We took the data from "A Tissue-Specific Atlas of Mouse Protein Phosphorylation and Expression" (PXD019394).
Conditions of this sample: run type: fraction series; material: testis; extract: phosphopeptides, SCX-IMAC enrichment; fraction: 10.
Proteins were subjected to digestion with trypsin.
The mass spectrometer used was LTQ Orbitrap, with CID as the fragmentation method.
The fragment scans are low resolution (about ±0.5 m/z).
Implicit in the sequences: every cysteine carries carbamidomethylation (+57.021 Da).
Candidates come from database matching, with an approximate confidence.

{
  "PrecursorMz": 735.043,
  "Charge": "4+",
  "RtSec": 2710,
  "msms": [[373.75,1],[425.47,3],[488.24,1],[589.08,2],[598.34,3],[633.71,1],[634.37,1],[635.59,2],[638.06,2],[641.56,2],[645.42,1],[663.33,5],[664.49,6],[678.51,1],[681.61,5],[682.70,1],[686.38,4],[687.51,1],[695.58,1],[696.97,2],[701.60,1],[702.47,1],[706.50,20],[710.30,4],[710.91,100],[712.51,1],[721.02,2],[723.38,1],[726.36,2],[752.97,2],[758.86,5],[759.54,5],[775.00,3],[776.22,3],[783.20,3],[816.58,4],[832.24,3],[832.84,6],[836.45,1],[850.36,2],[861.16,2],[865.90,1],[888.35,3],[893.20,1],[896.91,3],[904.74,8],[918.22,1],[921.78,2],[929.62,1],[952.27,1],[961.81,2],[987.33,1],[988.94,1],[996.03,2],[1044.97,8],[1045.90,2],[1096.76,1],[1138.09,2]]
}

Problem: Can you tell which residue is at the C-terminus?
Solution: K (lysine).

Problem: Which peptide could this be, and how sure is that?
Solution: {"KNTFTAWS(ph)EEDS(ph)DYEIDDRDVNK": 0.85, "KNTFTAWS(ph)EEDSDY(ph)EIDDRDVNK": 0.10}

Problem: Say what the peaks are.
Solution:
y12²⁺	775.00
y14²⁺ +ED	896.91
y16²⁺ +S(ph)E	1044.97
y17²⁺ +W	1138.09
b6	663.33
y16-H3PO4²⁺	996.03
y22-H3PO4³⁺	904.74
b10-H3PO4²⁺	589.08
b11-H2O²⁺	686.38
precursor-H3PO4⁴⁺	710.91